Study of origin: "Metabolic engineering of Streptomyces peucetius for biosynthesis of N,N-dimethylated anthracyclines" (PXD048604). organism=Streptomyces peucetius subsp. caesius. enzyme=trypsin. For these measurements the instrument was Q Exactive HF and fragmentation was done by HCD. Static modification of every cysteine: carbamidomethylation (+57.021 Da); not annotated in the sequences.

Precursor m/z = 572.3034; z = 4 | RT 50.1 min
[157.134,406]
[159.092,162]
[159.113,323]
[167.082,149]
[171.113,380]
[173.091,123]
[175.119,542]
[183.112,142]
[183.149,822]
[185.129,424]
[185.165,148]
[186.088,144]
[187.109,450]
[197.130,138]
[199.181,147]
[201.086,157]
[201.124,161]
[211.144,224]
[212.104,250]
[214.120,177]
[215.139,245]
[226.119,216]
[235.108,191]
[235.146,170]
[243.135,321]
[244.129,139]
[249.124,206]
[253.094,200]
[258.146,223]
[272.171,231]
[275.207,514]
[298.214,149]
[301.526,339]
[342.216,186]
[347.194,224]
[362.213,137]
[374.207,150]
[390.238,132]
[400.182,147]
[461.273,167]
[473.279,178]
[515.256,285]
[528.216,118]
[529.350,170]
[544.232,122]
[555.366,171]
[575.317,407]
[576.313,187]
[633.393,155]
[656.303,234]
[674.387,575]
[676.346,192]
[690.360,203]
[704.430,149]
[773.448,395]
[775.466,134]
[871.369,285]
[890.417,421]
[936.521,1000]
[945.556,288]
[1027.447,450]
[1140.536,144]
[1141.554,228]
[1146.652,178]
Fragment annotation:
| m/z | ion |
|---|---|
| 936.521 | y8 |
| 674.387 | y6 |
| 275.207 | y2 |
| 187.109 | y3-NH3(2+) |
| 575.317 | y5 |
| 773.448 | y7 |
| 171.113 | b2 |
| 1146.652 | y10 |
| 473.279 | int(PIYV) |
| 461.273 | y4 |
| 374.207 | int(PIY) |
| 400.182 | int(VNAD) |
| 1140.536 | b10 |
| 390.238 | y3 |
Sequence: LGVDVEHDFQPIYVVNADKK (prob. 90%)
Elemental formula: C104H160N26O32
Error: +6.7 ppm
Bonds covered: 9 of 19
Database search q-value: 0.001
Source protein: DNA topoisomerase 1 (topA, A0ABY6I9D3)
Protein positions: 64-83
Residues the ladder does not order: L1-G2, V3-Q10, P11-I12